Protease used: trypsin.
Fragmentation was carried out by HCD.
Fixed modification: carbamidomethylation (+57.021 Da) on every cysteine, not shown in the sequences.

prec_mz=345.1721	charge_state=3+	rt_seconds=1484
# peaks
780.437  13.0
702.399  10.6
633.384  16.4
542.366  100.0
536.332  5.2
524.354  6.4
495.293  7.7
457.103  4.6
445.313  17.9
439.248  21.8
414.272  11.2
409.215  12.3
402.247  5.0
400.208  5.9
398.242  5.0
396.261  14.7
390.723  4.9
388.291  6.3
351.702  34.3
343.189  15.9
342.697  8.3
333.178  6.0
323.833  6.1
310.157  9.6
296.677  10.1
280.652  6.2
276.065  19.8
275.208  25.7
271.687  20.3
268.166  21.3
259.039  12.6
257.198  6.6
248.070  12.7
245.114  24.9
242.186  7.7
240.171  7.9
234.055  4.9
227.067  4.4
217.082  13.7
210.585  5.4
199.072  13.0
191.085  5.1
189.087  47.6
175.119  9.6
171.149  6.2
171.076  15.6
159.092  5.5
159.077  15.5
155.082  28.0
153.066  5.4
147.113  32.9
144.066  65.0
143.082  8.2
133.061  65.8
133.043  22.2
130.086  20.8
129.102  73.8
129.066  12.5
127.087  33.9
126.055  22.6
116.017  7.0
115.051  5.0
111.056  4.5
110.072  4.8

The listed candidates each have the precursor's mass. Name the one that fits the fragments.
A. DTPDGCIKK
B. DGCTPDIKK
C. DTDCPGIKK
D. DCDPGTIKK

Candidate C. b and y ions matched to peaks: 5 for A, 3 for B, 10 for C and 4 for D.

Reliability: 99%
Peaks accounted for: 129.10 y1-H2O+, 130.09 y1-NH3+, 133.04 Imm-C(cam), 147.11 y1+, 189.09 a2+, 199.07 b2-H2O+, 217.08 b2+, 257.20 y2-H2O+, 268.17 internal PGI, 271.69 y5++, 275.21 y2+, 343.19 y6-NH3++, 351.70 y6++, 388.29 y3+, 396.26 internal PGIK, 400.21 y7-H2O++, 409.22 y7++, 445.31 y4+, 542.37 y5+, 702.40 y6+